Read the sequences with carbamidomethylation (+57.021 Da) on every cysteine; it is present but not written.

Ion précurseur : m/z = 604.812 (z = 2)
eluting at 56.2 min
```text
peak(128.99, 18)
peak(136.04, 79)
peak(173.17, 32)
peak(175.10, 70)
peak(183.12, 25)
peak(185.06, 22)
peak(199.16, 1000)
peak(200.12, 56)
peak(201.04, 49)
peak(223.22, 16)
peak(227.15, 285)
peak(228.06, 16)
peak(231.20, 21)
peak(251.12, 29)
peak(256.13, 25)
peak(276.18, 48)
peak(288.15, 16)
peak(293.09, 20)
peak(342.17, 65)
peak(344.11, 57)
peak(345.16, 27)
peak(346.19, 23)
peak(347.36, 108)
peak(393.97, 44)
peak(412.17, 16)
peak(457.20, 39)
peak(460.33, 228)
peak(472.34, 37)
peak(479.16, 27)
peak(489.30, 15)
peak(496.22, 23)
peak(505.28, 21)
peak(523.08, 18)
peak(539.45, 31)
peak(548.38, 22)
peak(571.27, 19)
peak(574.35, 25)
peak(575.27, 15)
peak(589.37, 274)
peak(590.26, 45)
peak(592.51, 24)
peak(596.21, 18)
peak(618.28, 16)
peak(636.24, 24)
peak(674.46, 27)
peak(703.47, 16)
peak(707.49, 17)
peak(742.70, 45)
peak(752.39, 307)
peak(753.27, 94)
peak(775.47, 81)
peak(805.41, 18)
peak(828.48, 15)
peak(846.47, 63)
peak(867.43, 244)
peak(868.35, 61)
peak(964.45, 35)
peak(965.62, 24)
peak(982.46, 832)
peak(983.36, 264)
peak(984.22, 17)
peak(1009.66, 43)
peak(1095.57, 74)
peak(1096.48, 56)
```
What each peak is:
- 136.04: Y immonium
- 175.10: y1
- 199.16: a2
- 227.15: b2
- 276.18: y2
- 342.17: b3
- 347.36: y3
- 457.20: b4
- 460.33: y4
- 548.38: y9^2
- 589.37: y5
- 590.26: y5+i
- 752.39: y6
- 753.27: y6+i
- 867.43: y7
- 868.35: y7+i
- 964.45: y8-18
- 965.62: y8-18+i
- 982.46: y8
- 983.36: y8+i
- 1095.57: y9
- 1096.48: y9+i
Sequence: LLDDYELATR (99%)
Theoretical neutral mass: 1207.6085 Da
Bonds covered: 9 of 9
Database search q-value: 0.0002
Order taken from the database: none

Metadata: The study covers Rhizobium sp. Leaf68 and Sphingomonas sp. Leaf257. Enzymatic digestion was performed using trypsin. The mass spectrometer used was Orbitrap Fusion, with HCD as the fragmentation method. MS2 resolution: low (0.5 m/z tolerance).